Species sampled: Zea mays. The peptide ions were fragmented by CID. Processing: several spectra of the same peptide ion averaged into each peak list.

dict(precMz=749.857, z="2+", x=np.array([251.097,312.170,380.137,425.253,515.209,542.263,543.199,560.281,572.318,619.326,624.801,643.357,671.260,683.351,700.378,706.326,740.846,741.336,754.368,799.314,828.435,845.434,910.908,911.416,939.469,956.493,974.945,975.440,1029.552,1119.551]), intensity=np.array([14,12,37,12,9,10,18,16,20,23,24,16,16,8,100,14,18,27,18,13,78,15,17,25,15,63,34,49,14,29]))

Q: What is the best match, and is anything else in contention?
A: SYEYQQGAFIHR
Reliability: almost certain

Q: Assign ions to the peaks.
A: 312.170 y2; 425.253 y3; 572.318 y4; 643.357 y5; 700.378 y6; 828.435 y7; 956.493 y8; 1119.551 y9; 560.281 y9^2+; 624.801 y10^2+; 706.326 y11^2+; 251.097 b2; 380.137 b3; 543.199 b4; 671.260 b5; 799.314 b6; 683.351 y6-NH3; 939.469 y8-NH3; 515.209 a4; 740.846 parent-H2O^2+; 741.336 parent-NH3^2+

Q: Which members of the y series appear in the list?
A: y2, y3, y4, y5, y6, y7, y8, y9, y10 and y11.

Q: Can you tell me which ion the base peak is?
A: The peak at m/z 700.378 is assigned to y6, which represents the last 6 residues (GAFIHR), charge 1+.

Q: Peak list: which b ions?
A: b2, b3, b4, b5 and b6.